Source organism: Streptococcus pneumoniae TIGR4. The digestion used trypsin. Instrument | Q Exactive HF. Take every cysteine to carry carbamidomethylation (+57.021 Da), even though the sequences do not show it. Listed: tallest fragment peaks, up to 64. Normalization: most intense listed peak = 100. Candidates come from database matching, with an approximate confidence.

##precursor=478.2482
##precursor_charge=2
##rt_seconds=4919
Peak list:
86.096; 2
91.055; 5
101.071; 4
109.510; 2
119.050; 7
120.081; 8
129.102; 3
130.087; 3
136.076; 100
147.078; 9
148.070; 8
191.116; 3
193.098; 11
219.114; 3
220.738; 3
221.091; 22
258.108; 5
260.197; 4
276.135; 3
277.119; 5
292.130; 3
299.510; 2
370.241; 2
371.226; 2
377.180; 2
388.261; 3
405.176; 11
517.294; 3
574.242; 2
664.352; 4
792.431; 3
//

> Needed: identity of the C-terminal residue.
That is lysine (K).

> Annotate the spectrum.
260.197 [y2], 388.261 [y3], 517.294 [y4], 792.431 [y7], 221.091 [b2], 292.130 [b3], 129.102 [y1-H2O], 130.087 [y1-NH3], 371.226 [y3-NH3], 193.098 [a2], 191.116 [internal-AF-CO], 219.114 [internal-AF], 258.108 [internal-EQ], 276.135 [internal-GAF], 277.119 [internal-FE], 405.176 [internal-FEQ], 86.096 [L/I immonium], 101.071 [Q immonium], 120.081 [F immonium], 136.076 [Y immonium]

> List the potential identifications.
YGAFEQIK (confidence 99%)

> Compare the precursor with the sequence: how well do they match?
The theoretical m/z is 478.2478, which gives an error of +0.8 ppm.